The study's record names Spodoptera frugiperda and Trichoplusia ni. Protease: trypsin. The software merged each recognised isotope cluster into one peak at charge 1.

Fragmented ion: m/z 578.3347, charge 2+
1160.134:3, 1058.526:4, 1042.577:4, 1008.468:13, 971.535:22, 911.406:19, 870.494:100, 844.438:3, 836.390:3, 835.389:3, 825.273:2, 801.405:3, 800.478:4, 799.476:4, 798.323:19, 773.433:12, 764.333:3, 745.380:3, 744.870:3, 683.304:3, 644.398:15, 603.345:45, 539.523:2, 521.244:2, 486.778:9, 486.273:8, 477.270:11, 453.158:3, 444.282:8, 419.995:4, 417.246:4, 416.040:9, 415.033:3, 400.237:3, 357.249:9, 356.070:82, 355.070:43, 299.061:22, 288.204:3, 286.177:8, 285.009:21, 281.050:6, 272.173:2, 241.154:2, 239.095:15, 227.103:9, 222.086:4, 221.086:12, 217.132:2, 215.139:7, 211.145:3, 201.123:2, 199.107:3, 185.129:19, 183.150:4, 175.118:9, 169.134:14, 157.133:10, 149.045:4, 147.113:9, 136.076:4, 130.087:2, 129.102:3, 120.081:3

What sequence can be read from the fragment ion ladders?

Precursor m/z 578.3347, charge 2+, neutral mass 1154.655 Da.

y ladder (C-terminus first), start = water + proton (19.018):
y1 147.113: +128.095 = K
y3 357.249: +210.136 = a gap, perhaps L/I + P
y4 444.282: +87.033 = S
y6 644.398: +200.116 = a gap, perhaps L/I + S, or T + V
y7 773.433: +129.035 = E
y8 870.494: +97.061 = P
y9 971.535: +101.041 = T
y10 1042.577: +71.042 = A
MH+ - last y ion: 113.09 = L/I

b series, reading in from the N-terminus, initial value a proton (1.007):
b2 185.129: +184.122 = a gap, perhaps A + L/I
b3 286.177: +101.048 = T

These steps get as far as LATPE[200.116 Da]S[210.136 Da]K, leaving the gaps open. Any L could be I.

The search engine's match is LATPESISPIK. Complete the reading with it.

Gap 200.116 -> SI (200.116)
Gap 210.136 -> PI (210.137)
The whole peptide comes to 1154.655 Da, against 1154.655 measured.

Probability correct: 0.99
Fragment ions:
870.494 → y8
971.535 → y9
185.129 → b2
644.398 → y6
773.433 → y7
477.270 → y9-H2O++
157.133 → a2
147.113 → y1
486.778 → y9++ M+1
357.249 → y3
286.177 → b3
444.282 → y4
486.273 → y9++
1042.577 → y10
129.102 → y1-H2O
130.087 → y1-NH3